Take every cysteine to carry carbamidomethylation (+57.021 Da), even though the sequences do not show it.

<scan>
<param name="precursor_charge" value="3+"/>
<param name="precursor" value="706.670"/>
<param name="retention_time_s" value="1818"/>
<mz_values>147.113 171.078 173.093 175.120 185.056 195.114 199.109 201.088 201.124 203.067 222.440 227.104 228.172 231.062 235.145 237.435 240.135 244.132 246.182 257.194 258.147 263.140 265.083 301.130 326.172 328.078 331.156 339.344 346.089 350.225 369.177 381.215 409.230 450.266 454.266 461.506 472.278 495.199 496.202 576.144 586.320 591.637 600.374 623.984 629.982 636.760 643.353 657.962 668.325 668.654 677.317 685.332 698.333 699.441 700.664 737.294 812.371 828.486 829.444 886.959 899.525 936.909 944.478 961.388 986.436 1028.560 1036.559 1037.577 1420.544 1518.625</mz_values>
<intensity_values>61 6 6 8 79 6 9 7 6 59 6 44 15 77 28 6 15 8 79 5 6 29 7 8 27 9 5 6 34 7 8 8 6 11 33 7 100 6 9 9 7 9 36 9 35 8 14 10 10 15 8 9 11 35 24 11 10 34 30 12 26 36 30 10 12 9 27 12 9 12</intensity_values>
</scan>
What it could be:
* DDDDDEKKEEAEVKPEVK (high)
PTMs: none
Calculated monoisotopic mass: 2116.9648 Da
Share of listed intensity explained: 72%
Protein match: Eukaryotic translation initiation factor 3 subunit J (EIF3J, O75822)
Species: Homo sapiens
Neutral mass: 2116.988 Da
Residues whose order the peaks leave open: E6-K7, P15-E16
Peaks accounted for: y4 (472.278), y2 (246.182), b2 (231.062), y1 (147.113), a2 (203.067), internal PE (227.104), b16^2 (936.909), y5 (600.374), y16^3 (629.982), y6 (699.441), b3 (346.089), y7 (828.486), y4-H2O (454.266), y14^2 (829.444), y16^2 (944.478), internal PEV (326.172), y8 (899.525), parent-H2O^3 (700.664), y2-H2O (228.172), y17^3 13C (668.654), internal EK-H2O (240.135), y11^2 (643.353), y15^2 (886.959), b17^2 (986.436), b13 (1518.625), y8^2 (450.266), y17^3 (668.325), b8 (961.388), y15^3 (591.637), internal PE-CO (199.109), b5 (576.144), b3-H2O (328.078), y9 (1028.560), y6^2 (350.225), internal EA (201.088), internal EA-CO (173.093), internal EK (258.147)

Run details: The sample originates from Homo sapiens. Sample details: material: colon mucosa biopsy (sigmoid); clinical group: ulcerative colitis (non-inflamed tissue); method: nanoLC C18, Q Exactive Plus, positive DDA, label-free. Fragment ions were generated by HCD.